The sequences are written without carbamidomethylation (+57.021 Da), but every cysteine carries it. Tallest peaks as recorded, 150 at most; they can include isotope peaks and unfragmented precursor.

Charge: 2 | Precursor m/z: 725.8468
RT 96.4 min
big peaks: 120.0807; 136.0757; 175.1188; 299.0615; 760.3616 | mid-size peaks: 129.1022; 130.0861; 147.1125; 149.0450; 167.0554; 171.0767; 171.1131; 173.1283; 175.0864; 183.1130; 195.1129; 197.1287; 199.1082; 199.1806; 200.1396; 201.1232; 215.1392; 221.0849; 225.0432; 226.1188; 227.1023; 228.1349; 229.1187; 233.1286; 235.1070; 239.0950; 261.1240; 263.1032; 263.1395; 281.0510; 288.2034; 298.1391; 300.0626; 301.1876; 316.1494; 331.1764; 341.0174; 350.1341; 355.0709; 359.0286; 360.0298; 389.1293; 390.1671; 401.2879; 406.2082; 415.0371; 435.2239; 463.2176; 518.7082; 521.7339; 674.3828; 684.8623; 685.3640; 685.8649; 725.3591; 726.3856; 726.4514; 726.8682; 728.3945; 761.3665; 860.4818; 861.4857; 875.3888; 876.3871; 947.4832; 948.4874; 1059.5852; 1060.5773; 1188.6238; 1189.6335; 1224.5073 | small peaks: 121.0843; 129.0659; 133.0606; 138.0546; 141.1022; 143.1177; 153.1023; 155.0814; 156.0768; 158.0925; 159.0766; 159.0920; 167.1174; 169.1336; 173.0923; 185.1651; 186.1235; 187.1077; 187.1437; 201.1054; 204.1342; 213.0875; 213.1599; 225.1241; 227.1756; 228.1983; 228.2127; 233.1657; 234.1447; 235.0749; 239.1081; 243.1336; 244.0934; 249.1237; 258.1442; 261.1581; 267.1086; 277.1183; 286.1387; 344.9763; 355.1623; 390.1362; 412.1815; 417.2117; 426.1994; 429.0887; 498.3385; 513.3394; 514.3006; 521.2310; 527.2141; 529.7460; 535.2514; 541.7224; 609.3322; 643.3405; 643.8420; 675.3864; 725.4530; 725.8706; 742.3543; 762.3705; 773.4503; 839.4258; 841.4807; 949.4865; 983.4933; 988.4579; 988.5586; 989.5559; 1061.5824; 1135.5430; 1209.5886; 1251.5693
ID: LSDFIDPQEGW[Oxidation]K - moderate
Fragment ions:
y1 147.1125
y3 406.2082
y4 535.2514
y6 760.3616
y7 875.3888
y9 1135.5430
b2 201.1232
b3 316.1494
b4 463.2176
y1-H2O 129.1022
y1-NH3 130.0861
y2-H2O 331.1764
y6-H2O 742.3543
b2-H2O 183.1130
b3-H2O 298.1391
a2 173.1283
a4 435.2239
SDF internal 350.1341
PQE internal 355.1623
PQEG internal 412.1815
imm. F 120.0807
imm. W 159.0920
imm. F 13C 121.0843
y6 13C 761.3665
y6 13C2 762.3705
y7 13C 876.3871

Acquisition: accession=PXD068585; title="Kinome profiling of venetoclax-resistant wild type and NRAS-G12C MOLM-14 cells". The biological source of the sample is Homo sapiens. Sample details: strain: MOLM-14; material: cells; genotype: NRAS G12C; extract: multiplexed kinase inhibitor bead enrichment. The sample was digested using trypsin. Instrument: Q Exactive HF (fragmentation by HCD).